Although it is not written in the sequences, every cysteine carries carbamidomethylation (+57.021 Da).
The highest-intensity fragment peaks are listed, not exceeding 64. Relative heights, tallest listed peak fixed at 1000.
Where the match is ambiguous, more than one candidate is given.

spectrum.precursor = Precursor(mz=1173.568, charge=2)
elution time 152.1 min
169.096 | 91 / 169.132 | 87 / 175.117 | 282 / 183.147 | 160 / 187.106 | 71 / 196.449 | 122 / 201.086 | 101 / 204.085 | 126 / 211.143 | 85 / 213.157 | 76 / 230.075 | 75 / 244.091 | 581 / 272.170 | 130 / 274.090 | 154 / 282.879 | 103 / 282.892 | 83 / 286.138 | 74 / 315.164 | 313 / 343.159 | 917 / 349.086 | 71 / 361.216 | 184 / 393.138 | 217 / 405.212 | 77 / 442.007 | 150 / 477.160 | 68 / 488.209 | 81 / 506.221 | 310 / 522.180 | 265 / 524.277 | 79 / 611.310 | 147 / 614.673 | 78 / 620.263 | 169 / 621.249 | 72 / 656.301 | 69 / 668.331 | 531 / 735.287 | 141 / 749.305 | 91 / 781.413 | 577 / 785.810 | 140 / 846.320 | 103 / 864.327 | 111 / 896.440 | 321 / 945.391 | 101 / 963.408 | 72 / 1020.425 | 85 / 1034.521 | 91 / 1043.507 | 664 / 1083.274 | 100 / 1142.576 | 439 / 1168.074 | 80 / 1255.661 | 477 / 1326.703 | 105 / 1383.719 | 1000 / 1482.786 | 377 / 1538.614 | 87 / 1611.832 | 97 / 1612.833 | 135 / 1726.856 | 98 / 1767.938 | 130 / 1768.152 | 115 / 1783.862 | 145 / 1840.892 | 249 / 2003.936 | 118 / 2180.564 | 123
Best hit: [+42.0106]-SGGVYGGDEVGALVFDIGSYSVR - 0.99
Elemental formula: C104H156N26O36; Calculated mass: 2345.1176 Da; Matched intensity: 76%; Backbone bonds with an ion: 19 of 22; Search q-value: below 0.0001; Protein match: Actin-like protein 6A (ACTL6A, A0A671Z003); Organism: Sparus aurata; Order not shown by the fragments: S1-G3, S21-V22
Interpreted peaks:
169.096 | 91 SV-H2O internal / 169.132 | 87 ? / 175.117 | 282 y1 / 183.147 | 160 ? / 187.106 | 71 SV internal / 196.449 | 122 ? / 201.086 | 101 ? / 204.085 | 126 ? / 211.143 | 85 ? / 213.157 | 76 LV internal / 230.075 | 75 GGD internal / 244.091 | 581 b3 / 272.170 | 130 ? / 274.090 | 154 ? / 282.879 | 103 ? / 282.892 | 83 ? / 286.138 | 74 EVG internal / 315.164 | 313 a4 / 343.159 | 917 b4 / 349.086 | 71 ? / 361.216 | 184 y3 / 393.138 | 217 YGGD internal / 405.212 | 77 ? / 442.007 | 150 ? / 477.160 | 68 ? / 488.209 | 81 b5-H2O / 506.221 | 310 b5 / 522.180 | 265 ? / 524.277 | 79 y4 / 611.310 | 147 y5 / 614.673 | 78 ? / 620.263 | 169 b7 / 621.249 | 72 ? / 656.301 | 69 ? / 668.331 | 531 y6 / 735.287 | 141 b8 / 749.305 | 91 ? / 781.413 | 577 y7 / 785.810 | 140 ? / 846.320 | 103 b9-H2O / 864.327 | 111 b9 / 896.440 | 321 y8 / 945.391 | 101 b10-H2O / 963.408 | 72 b10 / 1020.425 | 85 b11 / 1034.521 | 91 ? / 1043.507 | 664 y9 / 1083.274 | 100 ? / 1142.576 | 439 y10 / 1168.074 | 80 ? / 1255.661 | 477 y11 / 1326.703 | 105 y12 / 1383.719 | 1000 y13 / 1482.786 | 377 y14 / 1538.614 | 87 ? / 1611.832 | 97 y15 / 1612.833 | 135 y15 13C / 1726.856 | 98 y16 / 1767.938 | 130 ? / 1768.152 | 115 ? / 1783.862 | 145 y17 / 1840.892 | 249 y18 / 2003.936 | 118 y19 / 2180.564 | 123 ?

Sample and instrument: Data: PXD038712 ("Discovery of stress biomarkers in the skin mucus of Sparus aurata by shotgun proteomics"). The sample comes from Sparus aurata. Conditions of this sample: material: skin mucus; treatment: hypoxia. Protein digestion was performed with trypsin. MS used: Q Exactive.